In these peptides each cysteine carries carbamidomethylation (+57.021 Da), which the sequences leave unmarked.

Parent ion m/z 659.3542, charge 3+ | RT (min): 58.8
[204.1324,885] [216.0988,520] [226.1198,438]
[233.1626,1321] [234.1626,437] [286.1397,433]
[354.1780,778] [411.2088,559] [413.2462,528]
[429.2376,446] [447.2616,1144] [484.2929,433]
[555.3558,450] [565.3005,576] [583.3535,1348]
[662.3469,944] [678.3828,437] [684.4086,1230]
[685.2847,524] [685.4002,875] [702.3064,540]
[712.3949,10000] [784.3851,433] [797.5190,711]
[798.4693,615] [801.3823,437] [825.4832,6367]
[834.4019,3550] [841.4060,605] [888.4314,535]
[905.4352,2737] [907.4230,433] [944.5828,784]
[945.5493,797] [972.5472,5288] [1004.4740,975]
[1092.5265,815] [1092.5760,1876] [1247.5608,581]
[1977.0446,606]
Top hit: VRDIVEIFVAGDTNKDGK
P(correct): 99%
Modifications: none
Formula: C86H142N24O29
Calculated mass: 1975.0375 Da
Matched intensity: 68%
Backbone bonds with an ion: 10 of 17
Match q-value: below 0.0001
Precursor neutral mass: 1975.041 Da
Residues whose order the peaks leave open: V1-I4, G11-D12, T13-N14, K15-D16, G17-K18
Annotation:
[204.1324,885](y2) [216.0988,520](int. TN) [226.1198,438](?)
[233.1626,1321](?) [234.1626,437](?) [286.1397,433](?)
[354.1780,778](b3-NH3) [411.2088,559](?) [413.2462,528](b7++)
[429.2376,446](y4-H2O) [447.2616,1144](y4) [484.2929,433](b4)
[555.3558,450](?) [565.3005,576](?) [583.3535,1348](b5)
[662.3469,944](y6) [678.3828,437](?) [684.4086,1230](a6)
[685.2847,524](?) [685.4002,875](?) [702.3064,540](?)
[712.3949,10000](b6) [784.3851,433](?) [797.5190,711](?)
[798.4693,615](?) [801.3823,437](?) [825.4832,6367](b7)
[834.4019,3550](y8) [841.4060,605](?) [888.4314,535](?)
[905.4352,2737](y9) [907.4230,433](?) [944.5828,784](?)
[945.5493,797](?) [972.5472,5288](b8) [1004.4740,975](?)
[1092.5265,815](?) [1092.5760,1876](?) [1247.5608,581](?)
[1977.0446,606](?)

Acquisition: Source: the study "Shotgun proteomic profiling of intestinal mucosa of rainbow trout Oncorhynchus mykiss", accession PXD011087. The sample originates from Oncorhynchus mykiss. Sample conditions: material: posterior intestinal mucosa; treatment: Yersinia ruckeri biotype 1 (CSF007-82) bath exposure; time: 3 days post exposure; extract: FASP tryptic digest. Proteins were proteolysed with trypsin. Data were collected on TripleTOF 5600.